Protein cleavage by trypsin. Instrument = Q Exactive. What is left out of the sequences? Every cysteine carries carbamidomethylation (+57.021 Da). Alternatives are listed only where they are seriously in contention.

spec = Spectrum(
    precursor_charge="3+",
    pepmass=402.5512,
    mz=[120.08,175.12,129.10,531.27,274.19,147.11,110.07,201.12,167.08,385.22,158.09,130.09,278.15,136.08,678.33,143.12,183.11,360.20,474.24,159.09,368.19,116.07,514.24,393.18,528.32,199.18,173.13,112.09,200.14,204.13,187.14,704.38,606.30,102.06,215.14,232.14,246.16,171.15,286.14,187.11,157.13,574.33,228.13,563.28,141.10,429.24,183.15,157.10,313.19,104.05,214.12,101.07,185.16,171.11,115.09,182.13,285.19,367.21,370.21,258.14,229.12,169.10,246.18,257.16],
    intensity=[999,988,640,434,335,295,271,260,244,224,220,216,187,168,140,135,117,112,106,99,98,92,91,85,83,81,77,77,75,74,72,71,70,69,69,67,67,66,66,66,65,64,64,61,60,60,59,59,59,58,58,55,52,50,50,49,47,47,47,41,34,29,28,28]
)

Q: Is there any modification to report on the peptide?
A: Nope.

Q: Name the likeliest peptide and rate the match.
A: SKGVGVFGNNAR [0.99]

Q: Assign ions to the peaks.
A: y1 = 175.12 | y2 = 246.16 | y3 = 360.20 | y4 = 474.24 | y5 = 531.27 | y6 = 678.33 | b5 = 429.24 | b6 = 528.32 | y1-NH3 = 158.09 | y5-NH3 = 514.24 | GVG internal = 214.12 | KGV internal = 285.19 | GVGV internal = 313.19 | imm. R-NH3 = 112.09 | imm. F = 120.08

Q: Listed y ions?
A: y1, y2, y3, y4, y5 and y6.

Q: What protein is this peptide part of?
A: methionine--tRNA ligase (NCU07451, Q7SF04), residues 378 to 389.